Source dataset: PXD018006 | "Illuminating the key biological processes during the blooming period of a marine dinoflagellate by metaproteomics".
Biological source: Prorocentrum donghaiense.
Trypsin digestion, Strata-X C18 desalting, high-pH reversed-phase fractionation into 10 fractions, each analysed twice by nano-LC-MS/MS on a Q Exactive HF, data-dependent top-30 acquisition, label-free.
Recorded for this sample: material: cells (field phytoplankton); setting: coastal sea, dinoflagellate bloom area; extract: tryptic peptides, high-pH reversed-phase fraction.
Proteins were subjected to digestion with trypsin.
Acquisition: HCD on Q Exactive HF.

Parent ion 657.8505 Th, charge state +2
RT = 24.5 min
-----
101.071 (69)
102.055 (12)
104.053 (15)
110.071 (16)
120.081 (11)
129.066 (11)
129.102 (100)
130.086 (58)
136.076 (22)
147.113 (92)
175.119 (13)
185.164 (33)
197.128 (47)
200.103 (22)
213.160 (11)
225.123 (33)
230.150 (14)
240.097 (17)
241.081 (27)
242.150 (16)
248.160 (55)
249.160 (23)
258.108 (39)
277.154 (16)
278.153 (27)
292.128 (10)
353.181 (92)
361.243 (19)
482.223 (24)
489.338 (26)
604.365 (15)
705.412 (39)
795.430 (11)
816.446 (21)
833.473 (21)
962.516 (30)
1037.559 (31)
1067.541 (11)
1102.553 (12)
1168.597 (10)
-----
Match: [Gln->pyro-Glu]-QLQEQTDKLTK
Certainty: 99%
Not ruled out: none found
Modifications: cyclisation to pyroglutamate on the N-terminus
Share of listed intensity explained: 73%
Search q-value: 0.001
Protein match: Uncharacterized protein (PCOR1329_LOCUS72656, A0ABN9X593)
Peak identities:
-----
101.071 (69) <imm Q>
102.055 (12) <imm E>
104.053 (15) <none>
110.071 (16) <none>
120.081 (11) <none>
129.066 (11) <none>
129.102 (100) <y1-H2O>
130.086 (58) <y1-NH3>
136.076 (22) <none>
147.113 (92) <y1>
175.119 (13) <none>
185.164 (33) <none>
197.128 (47) <a2>
200.103 (22) <none>
213.160 (11) <none>
225.123 (33) <b2>
230.150 (14) <y2-H2O>
240.097 (17) <internal QE-H2O>
241.081 (27) <none>
242.150 (16) <internal LQ>
248.160 (55) <y2>
249.160 (23) <none>
258.108 (39) <internal QE>
277.154 (16) <none>
278.153 (27) <none>
292.128 (10) <none>
353.181 (92) <b3>
361.243 (19) <y3>
482.223 (24) <b4>
489.338 (26) <y4>
604.365 (15) <y5>
705.412 (39) <y6>
795.430 (11) <none>
816.446 (21) <y7-NH3>
833.473 (21) <y7>
962.516 (30) <y8>
1037.559 (31) <none>
1067.541 (11) <b9>
1102.553 (12) <none>
1168.597 (10) <none>
-----